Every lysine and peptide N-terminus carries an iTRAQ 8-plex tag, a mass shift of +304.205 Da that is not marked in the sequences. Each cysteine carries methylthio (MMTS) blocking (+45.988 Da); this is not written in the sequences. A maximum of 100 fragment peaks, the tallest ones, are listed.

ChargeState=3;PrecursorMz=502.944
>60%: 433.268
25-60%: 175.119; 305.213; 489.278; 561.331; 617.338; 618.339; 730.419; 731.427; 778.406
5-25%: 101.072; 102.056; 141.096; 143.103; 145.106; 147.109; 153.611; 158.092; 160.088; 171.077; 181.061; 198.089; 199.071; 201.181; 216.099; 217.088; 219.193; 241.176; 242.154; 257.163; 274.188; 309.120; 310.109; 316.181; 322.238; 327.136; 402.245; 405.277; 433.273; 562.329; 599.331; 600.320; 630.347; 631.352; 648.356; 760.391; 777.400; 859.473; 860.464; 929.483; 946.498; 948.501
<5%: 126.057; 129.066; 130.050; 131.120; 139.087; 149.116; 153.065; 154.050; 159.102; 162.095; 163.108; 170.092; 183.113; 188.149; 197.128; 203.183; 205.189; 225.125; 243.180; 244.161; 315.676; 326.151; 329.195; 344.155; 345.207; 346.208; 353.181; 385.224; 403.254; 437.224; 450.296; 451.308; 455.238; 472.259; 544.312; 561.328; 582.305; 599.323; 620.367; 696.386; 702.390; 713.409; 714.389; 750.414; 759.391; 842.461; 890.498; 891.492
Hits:
- QQSELQSQVR: 99%
Mods: only the fixed ones | Chemical formula: C55[13C]7H107N20[15N]O22 | Calculated monoisotopic mass: 1505.8105 Da | Share of listed intensity explained: 40% | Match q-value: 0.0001 | Protein match: LIM and SH3 domain protein 1 (LASP1, Q14847) | Species: Homo sapiens | Neutral mass: 1505.810 Da
Fragment ions: 101.072: immonium Q | 102.056: immonium E | 158.092: y1-NH3 | 175.119: y1 | 257.163: y2-NH3 | 274.188: y2 | 305.213: whole tag | 344.155: int QSQ | 385.224: y3-NH3 | 402.245: y3 | 405.277: a1 | 433.273: b1 | 472.259: y4-NH3 | 489.278: y4 | 544.312: b2-NH3 | 561.331: b2 | 562.329: b2 isotope | 599.323: y5-H2O | 600.320: y5-NH3 | 617.338: y5 | 620.367: a3 | 630.347: b3-H2O | 648.356: b3 | 730.419: y6 | 759.391: b4-H2O | 760.391: b4-NH3 | 777.400: b4 | 859.473: y7 | 890.498: b5 | 929.483: y8-NH3 | 946.498: y8

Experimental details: The sample was taken from Homo sapiens. Recorded for this sample: strain: Calu-3; material: cells. The proteins were cleaved with trypsin. Tandem mass spectra were obtained on TripleTOF 5600.